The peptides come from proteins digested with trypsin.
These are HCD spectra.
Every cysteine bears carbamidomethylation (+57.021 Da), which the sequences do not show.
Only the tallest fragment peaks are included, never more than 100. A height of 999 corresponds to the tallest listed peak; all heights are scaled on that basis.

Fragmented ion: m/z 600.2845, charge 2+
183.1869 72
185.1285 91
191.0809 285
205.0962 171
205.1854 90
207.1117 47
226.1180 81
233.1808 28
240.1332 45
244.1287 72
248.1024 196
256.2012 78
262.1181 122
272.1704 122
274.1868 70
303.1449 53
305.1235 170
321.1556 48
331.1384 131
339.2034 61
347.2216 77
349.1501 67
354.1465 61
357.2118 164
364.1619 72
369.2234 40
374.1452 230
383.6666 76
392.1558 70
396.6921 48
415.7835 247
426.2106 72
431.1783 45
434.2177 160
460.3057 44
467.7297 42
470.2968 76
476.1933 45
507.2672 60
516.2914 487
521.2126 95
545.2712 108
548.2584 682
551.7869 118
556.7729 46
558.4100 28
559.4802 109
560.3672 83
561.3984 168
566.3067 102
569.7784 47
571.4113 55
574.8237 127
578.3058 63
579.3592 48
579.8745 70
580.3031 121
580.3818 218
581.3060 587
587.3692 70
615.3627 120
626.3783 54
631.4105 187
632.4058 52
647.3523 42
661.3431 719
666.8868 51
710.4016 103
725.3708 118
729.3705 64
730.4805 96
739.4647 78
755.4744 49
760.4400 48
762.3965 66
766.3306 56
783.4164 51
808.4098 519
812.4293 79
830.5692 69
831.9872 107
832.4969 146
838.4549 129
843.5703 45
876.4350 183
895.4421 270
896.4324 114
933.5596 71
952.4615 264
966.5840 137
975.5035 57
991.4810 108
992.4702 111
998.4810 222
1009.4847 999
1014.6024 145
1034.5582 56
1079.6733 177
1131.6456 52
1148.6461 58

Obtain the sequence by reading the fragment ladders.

Charge 2+ and m/z 600.2845 put the neutral mass of the precursor at 1198.554 Da.

Start at 19.018 (water plus a proton) and follow the y series from the C-terminus:
y2 274.1868: +255.1690 = a gap that could be R + V
y3 434.2177: +160.0309 = C(+57.02)
y4 548.2584: +114.0407 = N
y5 661.3431: +113.0847 = L/I
y6 808.4098: +147.0667 = F
y7 895.4421: +87.0323 = S
y8 952.4615: +57.0194 = G
y9 1009.4847: +57.0232 = G
Step from the last y ion to MH+: 190.08 = F with the terminal +43.01

b ions in order from the N-terminus, measured from a proton (1.007):
b1 191.0809: +190.0736 = F with the terminal +43.01
b2 248.1024: +57.0215 = G
b3 305.1235: +57.0211 = G
b4 392.1558: +87.0323 = S

Putting the steps together: [+43.0058]-FGGSFLNC[255.1690]. This is not a full sequence. Any L could be I.

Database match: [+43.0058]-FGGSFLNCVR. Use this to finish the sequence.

VR weighs 255.170, for the gap of 255.1690.
Total: 1198.555 Da calculated, 1198.554 Da from the precursor.

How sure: 0.99
Labelled peaks: 191.0809 -> b1, 248.1024 -> b2, 274.1868 -> y2, 305.1235 -> b3, 349.1501 -> internal-GGSF, 364.1619 -> a4, 374.1452 -> b4-H2O, 392.1558 -> b4, 434.2177 -> y3, 467.7297 -> y8-H2O++, 521.2126 -> b5-H2O, 548.2584 -> y4, 661.3431 -> y5, 808.4098 -> y6, 895.4421 -> y7, 952.4615 -> y8, 991.4810 -> y9-H2O, 1009.4847 -> y9